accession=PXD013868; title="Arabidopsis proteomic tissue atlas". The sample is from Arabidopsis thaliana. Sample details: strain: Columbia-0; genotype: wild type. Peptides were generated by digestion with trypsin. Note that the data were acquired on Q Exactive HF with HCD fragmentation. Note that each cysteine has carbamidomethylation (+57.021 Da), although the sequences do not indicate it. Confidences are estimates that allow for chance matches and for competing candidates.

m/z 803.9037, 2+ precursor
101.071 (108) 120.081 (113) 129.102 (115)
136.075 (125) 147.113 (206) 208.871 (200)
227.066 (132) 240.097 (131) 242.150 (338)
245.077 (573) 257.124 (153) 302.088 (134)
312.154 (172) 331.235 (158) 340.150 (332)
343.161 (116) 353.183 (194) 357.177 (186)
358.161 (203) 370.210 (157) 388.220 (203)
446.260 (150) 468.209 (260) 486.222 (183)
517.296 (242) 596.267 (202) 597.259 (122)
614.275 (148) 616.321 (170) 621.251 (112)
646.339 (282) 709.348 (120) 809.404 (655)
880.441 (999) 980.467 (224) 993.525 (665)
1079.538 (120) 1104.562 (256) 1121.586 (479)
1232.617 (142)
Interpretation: EDLQQLAYEADAIK
Assignment confidence: 99%
Mods: none | Calculated monoisotopic mass: 1605.7886 Da | Intensity explained: 82% | Bond coverage: 11 of 13 | Precursor neutral mass: 1605.793 Da
Assigned peaks: 147.113 is y1; 331.235 is y3; 446.260 is y4; 517.296 is y5; 646.339 is y6; 809.404 is y7; 880.441 is y8; 993.525 is y9; 1121.586 is y10; 245.077 is b2; 358.161 is b3; 486.222 is b4; 614.275 is b5; 129.102 is y1-H2O; 1104.562 is y10-NH3; 1232.617 is y11-NH3; 616.321 is y11-H2O++; 227.066 is b2-H2O; 340.150 is b3-H2O; 468.209 is b4-H2O; 596.267 is b5-H2O; 597.259 is b5-NH3; 709.348 is b6-H2O; 242.150 is internal-LQ; 257.124 is internal-QQ; 357.177 is internal-DLQ; 370.210 is internal-LQQ; 101.071 is Imm-Q; 136.075 is Imm-Y